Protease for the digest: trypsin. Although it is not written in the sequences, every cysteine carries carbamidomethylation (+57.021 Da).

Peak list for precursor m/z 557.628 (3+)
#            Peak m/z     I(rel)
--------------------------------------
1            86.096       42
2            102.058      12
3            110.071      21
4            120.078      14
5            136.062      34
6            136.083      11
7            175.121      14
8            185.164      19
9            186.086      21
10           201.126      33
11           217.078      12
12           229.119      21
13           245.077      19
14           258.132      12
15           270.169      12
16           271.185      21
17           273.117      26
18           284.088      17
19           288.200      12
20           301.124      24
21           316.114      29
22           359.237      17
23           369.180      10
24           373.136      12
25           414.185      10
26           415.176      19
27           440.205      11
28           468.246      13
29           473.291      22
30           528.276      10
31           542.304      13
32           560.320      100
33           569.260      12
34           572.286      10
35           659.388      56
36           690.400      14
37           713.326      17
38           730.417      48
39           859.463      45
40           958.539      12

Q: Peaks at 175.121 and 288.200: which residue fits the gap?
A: Between the peaks lies a gap of 113.079, matching leucine or isoleucine (L/I), for which the residue mass is 113.084.

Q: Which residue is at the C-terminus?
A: R (arginine).

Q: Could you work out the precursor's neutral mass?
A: With 1.00728 as the proton mass, (m/z − 1.00728) × 3 = 1669.862 Da.

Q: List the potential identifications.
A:
1. VIGQDEAVEAVSNAIR - near certain, 99%

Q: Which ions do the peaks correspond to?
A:
86.096,Imm-L/I
102.058,Imm-E
175.121,y1
185.164,a2
186.086,int. GQ
201.126,int. VE-CO
217.078,int. DE-CO
229.119,int. VE
245.077,int. DE
271.185,y2-NH3
273.117,int. SNA
288.200,y2
316.114,int. DEA
359.237,y3
373.136,int. QDE
473.291,y4
542.304,y5-H2O
560.320,y5
659.388,y6
713.326,b7
730.417,y7
859.463,y8
958.539,y9

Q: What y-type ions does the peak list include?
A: y1, y2, y3, y4, y5, y6, y7, y8 and y9.

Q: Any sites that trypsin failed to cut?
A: No missed cleavages.

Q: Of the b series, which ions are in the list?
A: b7.

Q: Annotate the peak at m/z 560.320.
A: That peak, m/z 560.320, is y5: the last 5 residues (SNAIR), charge 1+.